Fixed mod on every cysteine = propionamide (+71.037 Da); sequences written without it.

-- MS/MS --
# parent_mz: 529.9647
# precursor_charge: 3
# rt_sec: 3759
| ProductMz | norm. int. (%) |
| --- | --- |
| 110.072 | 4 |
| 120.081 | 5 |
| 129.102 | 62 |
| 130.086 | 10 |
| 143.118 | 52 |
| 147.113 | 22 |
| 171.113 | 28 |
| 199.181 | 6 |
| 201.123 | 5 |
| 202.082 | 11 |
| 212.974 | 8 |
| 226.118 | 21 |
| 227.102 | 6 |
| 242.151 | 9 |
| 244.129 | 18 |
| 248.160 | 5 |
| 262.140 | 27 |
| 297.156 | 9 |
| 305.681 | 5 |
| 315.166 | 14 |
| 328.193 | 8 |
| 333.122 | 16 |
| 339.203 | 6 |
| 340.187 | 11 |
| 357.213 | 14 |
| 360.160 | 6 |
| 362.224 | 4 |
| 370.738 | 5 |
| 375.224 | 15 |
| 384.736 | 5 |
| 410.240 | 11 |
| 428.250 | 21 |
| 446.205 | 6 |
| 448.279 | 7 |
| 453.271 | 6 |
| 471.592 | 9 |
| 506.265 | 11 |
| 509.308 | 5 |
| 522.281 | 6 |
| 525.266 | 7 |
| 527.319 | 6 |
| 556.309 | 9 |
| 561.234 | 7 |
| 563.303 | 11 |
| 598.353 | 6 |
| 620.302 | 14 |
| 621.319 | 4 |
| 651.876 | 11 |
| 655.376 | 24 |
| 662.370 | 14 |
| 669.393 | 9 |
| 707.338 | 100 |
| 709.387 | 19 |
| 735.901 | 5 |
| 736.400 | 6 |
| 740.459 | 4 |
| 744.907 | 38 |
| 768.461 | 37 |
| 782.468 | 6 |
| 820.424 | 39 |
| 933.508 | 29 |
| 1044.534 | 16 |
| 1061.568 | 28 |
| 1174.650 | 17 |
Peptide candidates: {"VADKIQLISNMLDK": "99%"}
Mods: none
Theoretical neutral mass: 1586.8702 Da
Share of listed intensity explained: 78%
Bond coverage: 13 of 13
Organism: Bos taurus
Ion assignments: y_1-H2O (129.10), y_1-NH3 (130.09), a_2 (143.12), y_1 (147.11), b_2 (171.11), internal-IS (201.12), internal-SN (202.08), internal-IQ (242.15), y_2-H2O (244.13), y_2 (262.14), internal-ADK (315.17), b_6^2+ (328.19), internal-SNM (333.12), y_3-H2O (357.21), internal-MLD (360.16), y_3 (375.22), b_7^2+ (384.74), internal-ADKI (428.25), internal-ISNM (446.21), y_4 (506.27), b_5-H2O (509.31), y_9-H2O^2+ (522.28), b_5 (527.32), y_5 (620.30), y_11^2+ (651.88), b_6 (655.38), y_6 (707.34), y_12^2+ (709.39), y_13-H2O^2+ (735.90), y_13-NH3^2+ (736.40), y_13^2+ (744.91), b_7 (768.46), y_7 (820.42), y_8 (933.51), y_9-NH3 (1044.53), y_9 (1061.57), y_10 (1174.65)

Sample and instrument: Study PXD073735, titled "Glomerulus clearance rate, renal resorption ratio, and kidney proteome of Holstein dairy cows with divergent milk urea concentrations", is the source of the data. Biological source: Bos taurus. Recorded for this sample: strain: German Holstein; material: kidney cortex and medulla; medium: total mixed ration, 15% crude protein. For digestion, trypsin was used. The instrument was Q Exactive HF.